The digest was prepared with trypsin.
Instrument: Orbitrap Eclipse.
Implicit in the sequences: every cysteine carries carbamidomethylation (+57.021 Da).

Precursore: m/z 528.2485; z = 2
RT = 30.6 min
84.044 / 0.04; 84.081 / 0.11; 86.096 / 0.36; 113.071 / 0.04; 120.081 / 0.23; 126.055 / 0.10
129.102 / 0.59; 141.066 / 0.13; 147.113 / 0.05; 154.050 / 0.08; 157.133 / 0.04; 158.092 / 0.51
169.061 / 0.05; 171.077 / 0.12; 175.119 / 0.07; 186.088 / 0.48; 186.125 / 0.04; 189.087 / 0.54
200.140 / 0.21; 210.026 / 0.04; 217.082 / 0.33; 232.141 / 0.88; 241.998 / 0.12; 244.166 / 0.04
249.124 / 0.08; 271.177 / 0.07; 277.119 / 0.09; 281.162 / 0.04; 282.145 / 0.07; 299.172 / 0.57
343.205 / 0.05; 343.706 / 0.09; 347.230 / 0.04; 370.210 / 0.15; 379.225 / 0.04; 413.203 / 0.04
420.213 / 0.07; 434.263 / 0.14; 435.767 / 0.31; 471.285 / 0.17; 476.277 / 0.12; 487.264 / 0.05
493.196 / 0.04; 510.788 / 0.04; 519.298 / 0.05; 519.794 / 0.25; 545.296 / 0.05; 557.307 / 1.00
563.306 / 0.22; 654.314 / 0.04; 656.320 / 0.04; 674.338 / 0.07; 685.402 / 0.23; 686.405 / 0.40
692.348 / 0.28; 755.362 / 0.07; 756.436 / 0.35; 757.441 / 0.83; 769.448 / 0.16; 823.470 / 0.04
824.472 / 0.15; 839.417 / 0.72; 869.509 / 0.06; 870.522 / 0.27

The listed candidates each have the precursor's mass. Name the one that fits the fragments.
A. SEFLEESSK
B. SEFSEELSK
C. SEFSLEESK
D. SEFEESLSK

Pick D, SEFEESLSK. b and y ions that find a matching peak: 5 for A, 7 for B, 5 for C and 9 for D.

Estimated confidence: confident, 99%
Assigned peaks: 84.04 is Imm-E-H2O, 84.08 is Imm-K-NH3, 86.10 is Imm-L/I, 120.08 is Imm-F, 129.10 is y1-H2O, 147.11 is y1, 189.09 is a2, 217.08 is b2, 347.23 is y3, 420.21 is y7++, 434.26 is y4, 493.20 is b4, 545.30 is y5-H2O, 563.31 is y5, 674.34 is y6-H2O, 692.35 is y6, 839.42 is y7